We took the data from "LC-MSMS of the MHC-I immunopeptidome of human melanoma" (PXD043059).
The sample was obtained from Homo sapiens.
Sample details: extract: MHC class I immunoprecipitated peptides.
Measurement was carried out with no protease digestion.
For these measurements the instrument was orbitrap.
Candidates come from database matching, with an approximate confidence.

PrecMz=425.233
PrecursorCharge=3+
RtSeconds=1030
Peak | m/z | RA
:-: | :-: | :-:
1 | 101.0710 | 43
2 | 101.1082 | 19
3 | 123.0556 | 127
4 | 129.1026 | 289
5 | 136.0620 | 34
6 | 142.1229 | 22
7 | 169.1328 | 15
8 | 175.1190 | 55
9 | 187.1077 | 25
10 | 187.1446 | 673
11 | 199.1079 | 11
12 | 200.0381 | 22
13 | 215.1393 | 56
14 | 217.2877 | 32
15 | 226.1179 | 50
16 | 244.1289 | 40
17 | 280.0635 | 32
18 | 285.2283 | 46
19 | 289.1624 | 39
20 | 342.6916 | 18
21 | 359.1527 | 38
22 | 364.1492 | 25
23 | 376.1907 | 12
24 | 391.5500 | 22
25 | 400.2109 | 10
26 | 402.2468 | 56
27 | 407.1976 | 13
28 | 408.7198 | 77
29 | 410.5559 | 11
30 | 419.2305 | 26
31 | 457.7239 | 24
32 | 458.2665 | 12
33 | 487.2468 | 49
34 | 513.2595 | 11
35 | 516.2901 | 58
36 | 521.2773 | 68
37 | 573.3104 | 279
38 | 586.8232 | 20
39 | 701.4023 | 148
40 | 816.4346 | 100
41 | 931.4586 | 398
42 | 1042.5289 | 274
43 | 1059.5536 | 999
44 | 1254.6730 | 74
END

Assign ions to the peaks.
[(175.1190, "y(1)"), (289.1624, "y(2)"), (402.2468, "y(3)"), (516.2901, "y(4)"), (573.3104, "y(5)"), (701.4023, "y(6)"), (816.4346, "y(7)"), (408.7198, "y(7)^2"), (931.4586, "y(8)"), (1059.5536, "y(9)"), (586.8232, "y(10)^2"), (391.5500, "y(10)^3"), (215.1393, "b(2)"), (342.6916, "y(6)-NH3^2"), (400.2109, "y(7)-NH3^2"), (457.7239, "y(8)-NH3^2"), (1042.5289, "y(9)-NH3"), (521.2773, "y(9)-H2O^2"), (187.1446, "a(2)"), (419.2305, "p-H2O^3"), (244.1289, "internal KD"), (101.1082, "immonium K")]

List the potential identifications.
TIKDDKGNLNR [99%]